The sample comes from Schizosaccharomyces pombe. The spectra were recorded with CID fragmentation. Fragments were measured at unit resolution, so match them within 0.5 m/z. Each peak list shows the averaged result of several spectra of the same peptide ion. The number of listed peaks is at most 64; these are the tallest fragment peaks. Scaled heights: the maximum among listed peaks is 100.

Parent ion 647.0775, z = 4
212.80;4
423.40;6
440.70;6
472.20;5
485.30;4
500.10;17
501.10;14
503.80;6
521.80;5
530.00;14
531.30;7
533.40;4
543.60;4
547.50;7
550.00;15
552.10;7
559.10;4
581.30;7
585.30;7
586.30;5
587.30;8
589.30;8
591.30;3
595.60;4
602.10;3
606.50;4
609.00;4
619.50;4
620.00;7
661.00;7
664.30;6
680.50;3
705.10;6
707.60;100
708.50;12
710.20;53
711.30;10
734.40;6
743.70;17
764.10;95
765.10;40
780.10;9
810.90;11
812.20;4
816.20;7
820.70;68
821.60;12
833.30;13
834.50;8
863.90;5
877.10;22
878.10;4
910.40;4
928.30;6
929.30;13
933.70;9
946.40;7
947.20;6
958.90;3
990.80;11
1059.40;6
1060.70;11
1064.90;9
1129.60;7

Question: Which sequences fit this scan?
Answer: DNEVFDILLLSDLVFNHTEHSK (99%)

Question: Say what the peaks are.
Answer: 500.10 -> y4, 550.00 -> y9²⁺, 707.60 -> y12²⁺ +SDL, 764.10 -> y13²⁺ +L, 820.70 -> y14²⁺ +L, 877.10 -> y15²⁺ +L, 933.70 -> y16²⁺ +I, 990.80 -> y17²⁺ +D, 1064.90 -> y18²⁺ +F, 710.20 -> y18³⁺, 833.30 -> b7, 946.40 -> b8 +L, 1059.40 -> b9 +L, 587.30 -> b5-H2O, 929.30 -> b8-NH3

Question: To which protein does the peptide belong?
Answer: Protein N-terminal and lysine N-methyltransferase efm7 (nnt1, Q9UT28), residues 152 to 173.

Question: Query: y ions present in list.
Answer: y4, y9, y12, y13, y14, y15, y16, y17 and y18.